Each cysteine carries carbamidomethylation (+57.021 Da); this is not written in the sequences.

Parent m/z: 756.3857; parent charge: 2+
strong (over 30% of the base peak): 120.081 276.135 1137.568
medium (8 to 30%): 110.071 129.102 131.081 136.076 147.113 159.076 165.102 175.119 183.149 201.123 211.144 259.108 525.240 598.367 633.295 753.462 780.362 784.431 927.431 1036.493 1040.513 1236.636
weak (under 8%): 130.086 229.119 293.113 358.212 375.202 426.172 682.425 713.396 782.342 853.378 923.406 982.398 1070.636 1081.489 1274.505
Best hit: FQVPIFFSGENAR, 99%
Modified residues: none
Elemental formula: C71H102N18O19
Calculated mass: 1510.7569 Da
Precursor mass error: -0.0 ppm
Order not shown by the fragments: F1-Q2, S8-A12
Peak identities:
175.12	y1
633.30	y6
780.36	y7
927.43	y8
1040.51	y9
1137.57	y10
1236.64	y11
276.14	b2
375.20	b3
259.11	b2-NH3
183.15	PI-CO internal
211.14	PI internal
358.21	PIF internal
120.08	immonium F

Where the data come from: Digested with trypsin. Instrument: Orbitrap Exploris 480, HCD.